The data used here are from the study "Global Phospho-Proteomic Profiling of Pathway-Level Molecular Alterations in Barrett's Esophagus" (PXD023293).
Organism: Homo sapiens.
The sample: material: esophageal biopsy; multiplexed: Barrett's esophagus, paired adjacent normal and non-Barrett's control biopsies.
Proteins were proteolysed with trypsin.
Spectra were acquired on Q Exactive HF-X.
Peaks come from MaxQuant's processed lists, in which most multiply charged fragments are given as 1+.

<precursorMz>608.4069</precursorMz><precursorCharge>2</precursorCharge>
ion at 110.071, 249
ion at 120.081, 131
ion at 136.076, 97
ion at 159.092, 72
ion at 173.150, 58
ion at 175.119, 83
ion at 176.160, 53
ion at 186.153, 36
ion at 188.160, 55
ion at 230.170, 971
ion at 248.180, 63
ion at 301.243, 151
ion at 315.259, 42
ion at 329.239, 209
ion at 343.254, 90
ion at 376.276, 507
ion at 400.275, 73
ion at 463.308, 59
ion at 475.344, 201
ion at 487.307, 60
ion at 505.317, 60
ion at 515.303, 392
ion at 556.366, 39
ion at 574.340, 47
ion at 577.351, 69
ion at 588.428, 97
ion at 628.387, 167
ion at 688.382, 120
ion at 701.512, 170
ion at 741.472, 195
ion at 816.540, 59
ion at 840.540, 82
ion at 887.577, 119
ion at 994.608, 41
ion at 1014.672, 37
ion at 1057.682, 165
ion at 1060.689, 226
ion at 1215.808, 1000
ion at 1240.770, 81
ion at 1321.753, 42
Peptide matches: {"(+229.16)-VADLLVK(+229.16)": "very strong"}
Mods: a TMT 6/10/11-plex tag on the N-terminus and a TMT 6/10/11-plex tag on K7 | Precursor mass error: -1.0 ppm | Cleavages seen: 6 of 6 | Source protein: Tudor domain-containing protein 7 (TDRD7, Q8NHU6) | Residues: 345-351 | Protein's organism: Homo sapiens
Annotation:
y1	376.276
y2	475.344
y3	588.428
y4	701.512
y5	816.540
y6	887.577
b1	329.239
b2	400.275
b3	515.303
b4	628.387
b5	741.472
b6	840.540
a1	301.243
a3	487.307
prec	1215.808
intact tag	230.170